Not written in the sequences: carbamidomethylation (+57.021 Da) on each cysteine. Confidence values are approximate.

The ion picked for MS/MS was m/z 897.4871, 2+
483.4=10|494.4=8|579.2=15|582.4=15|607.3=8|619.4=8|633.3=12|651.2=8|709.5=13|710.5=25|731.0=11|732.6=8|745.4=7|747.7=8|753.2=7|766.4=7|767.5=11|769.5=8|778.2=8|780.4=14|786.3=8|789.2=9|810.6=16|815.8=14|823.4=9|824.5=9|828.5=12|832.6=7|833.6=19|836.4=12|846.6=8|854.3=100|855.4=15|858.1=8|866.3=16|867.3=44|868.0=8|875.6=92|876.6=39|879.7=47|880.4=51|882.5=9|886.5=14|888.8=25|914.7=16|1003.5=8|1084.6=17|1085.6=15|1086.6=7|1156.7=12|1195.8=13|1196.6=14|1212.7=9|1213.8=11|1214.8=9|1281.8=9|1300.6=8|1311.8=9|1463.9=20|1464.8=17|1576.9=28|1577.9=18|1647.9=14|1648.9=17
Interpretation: GARVVVQGFGNAGSYLAK
Confidence in the match: firm, 99%
Competing matches: none in contention
Modified residues: none
Precursor error: +0.7 ppm
Matched intensity: 40%
Backbone bonds with an ion: 14 of 17
Protein: Cryptic catabolic NAD-specific glutamate dehydrogenase GudB (gudB, P50735)
Species: Bacillus subtilis
Order taken from the database: G1-A2, R3-V5
Ion assignments:
m/z 483.4: b5
m/z 494.4: y4
m/z 582.4: b6
m/z 709.5: y7
m/z 710.5: b7
m/z 732.6: b15 2+
m/z 767.5: b8
m/z 789.2: b16 2+
m/z 823.4: y8
m/z 824.5: b17 2+ or y16-H2O 2+
m/z 833.6: y16 2+
m/z 880.4: y9
m/z 888.8: parent-H2O 2+
m/z 914.7: b9
m/z 1084.6: y11
m/z 1156.7: b12
m/z 1196.6: b13-NH3
m/z 1212.7: y12
m/z 1213.8: b13
m/z 1214.8: b13 iso1
m/z 1300.6: b14
m/z 1311.8: y13
m/z 1463.9: b15
m/z 1464.8: b15 iso1
m/z 1576.9: b16
m/z 1577.9: b16 iso1
m/z 1647.9: b17
m/z 1648.9: y16-NH3

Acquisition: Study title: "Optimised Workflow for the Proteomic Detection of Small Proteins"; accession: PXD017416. Sample: Bacillus subtilis subsp. subtilis str. 168. Experimental condition: strain: 168 trp+; material: cells; extract: Lys-C digest; method: LTQ Orbitrap Elite, CID. Fragmented using CID. MS2 resolution: low (0.5 m/z tolerance).